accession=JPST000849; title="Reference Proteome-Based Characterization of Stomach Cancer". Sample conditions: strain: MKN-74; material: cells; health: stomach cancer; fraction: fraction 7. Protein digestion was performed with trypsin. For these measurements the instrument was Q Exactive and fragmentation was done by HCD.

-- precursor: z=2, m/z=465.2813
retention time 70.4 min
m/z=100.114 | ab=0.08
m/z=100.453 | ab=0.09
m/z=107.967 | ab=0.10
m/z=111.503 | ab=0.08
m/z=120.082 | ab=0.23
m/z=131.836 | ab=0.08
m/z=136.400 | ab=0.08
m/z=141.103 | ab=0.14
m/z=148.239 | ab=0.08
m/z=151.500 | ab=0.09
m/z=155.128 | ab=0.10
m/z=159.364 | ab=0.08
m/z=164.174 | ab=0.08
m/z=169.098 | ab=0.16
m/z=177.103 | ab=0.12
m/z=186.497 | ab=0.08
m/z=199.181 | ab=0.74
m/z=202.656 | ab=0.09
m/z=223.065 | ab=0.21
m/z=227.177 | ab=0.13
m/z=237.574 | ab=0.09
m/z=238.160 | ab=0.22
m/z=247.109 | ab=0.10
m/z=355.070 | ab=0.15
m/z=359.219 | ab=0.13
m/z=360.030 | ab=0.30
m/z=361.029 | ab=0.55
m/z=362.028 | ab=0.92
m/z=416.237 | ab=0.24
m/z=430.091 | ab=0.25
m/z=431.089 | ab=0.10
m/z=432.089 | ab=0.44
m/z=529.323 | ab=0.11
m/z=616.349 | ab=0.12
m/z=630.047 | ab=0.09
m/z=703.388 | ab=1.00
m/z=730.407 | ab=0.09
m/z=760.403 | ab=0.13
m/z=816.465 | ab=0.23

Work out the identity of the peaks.
| m/z | ion |
|---|---|
| 155.128 | y1 +K[Label:13C(6)15N(2)] |
| 359.219 | y3 +GF |
| 416.237 | y4 +G |
| 529.323 | y5 +L |
| 616.349 | y6 +S |
| 703.388 | y7 +S |
| 816.465 | y8 +L |
| 227.177 | b2 +LL |
| 199.181 | a2 |
| 120.082 | F immonium |

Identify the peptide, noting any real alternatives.
LLSSLGGFK[Label:13C(6)15N(2)]
Confidence: confident, 99%

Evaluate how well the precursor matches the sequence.
Theoretical m/z 465.2809; mass error +0.8 ppm.

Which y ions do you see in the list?
y1, y3, y4, y5, y6, y7 and y8.

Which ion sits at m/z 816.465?
The signal at m/z 816.465 corresponds to y8, namely the last 8 residues (LSSLGGFK), charge 1+.

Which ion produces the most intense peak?
The peak at m/z 703.388 is y7: the last 7 residues (SSLGGFK), charge 1+.